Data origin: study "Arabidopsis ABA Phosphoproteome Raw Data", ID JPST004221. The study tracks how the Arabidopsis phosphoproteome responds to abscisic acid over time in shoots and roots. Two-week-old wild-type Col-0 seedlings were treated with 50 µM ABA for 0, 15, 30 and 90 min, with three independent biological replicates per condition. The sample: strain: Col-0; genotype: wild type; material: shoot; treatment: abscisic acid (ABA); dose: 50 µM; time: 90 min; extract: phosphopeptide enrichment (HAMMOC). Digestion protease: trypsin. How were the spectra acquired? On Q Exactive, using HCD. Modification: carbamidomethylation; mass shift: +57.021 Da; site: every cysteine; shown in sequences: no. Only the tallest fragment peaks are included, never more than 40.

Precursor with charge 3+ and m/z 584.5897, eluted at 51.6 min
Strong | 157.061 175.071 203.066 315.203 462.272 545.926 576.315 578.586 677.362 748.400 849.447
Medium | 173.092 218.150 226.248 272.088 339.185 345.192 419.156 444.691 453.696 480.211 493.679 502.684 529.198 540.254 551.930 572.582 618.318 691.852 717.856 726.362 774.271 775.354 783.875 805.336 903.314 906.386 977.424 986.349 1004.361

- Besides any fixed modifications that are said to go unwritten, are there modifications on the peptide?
  Yes, namely phosphorylation on S3.

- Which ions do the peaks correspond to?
  173.092 TA internal; 175.071 a2; 203.066 b2; 218.150 y2; 272.088 b3-H3PO4; 315.203 y3; 339.185 y6++; 419.156 b4-H3PO4; 453.696 b8-H3PO4++; 462.272 y4; 493.679 b8-H2O++; 502.684 b8++; 529.198 b9-H2O++; 551.930 prec-H3PO4+++; 576.315 y5; 578.586 prec-H2O+++; 618.318 y11++; 677.362 y6; 691.852 y12++; 726.362 y13-H3PO4++; 748.400 y7; 774.271 b6; 775.354 y13++; 783.875 y14-H3PO4++; 805.336 b7-H3PO4; 849.447 y8; 903.314 b7; 906.386 b8-H3PO4; 977.424 b9-H3PO4; 986.349 b8-H2O; 1004.361 b8

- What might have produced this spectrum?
  SDS[Phospho]FKEETATNFPAK
Reliability: very strong

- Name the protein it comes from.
  Uncharacterized protein (AXX17_At4g16310, A0A178UZF5), residues 119 to 133; the same sequence is also encoded elsewhere (other genes: 3).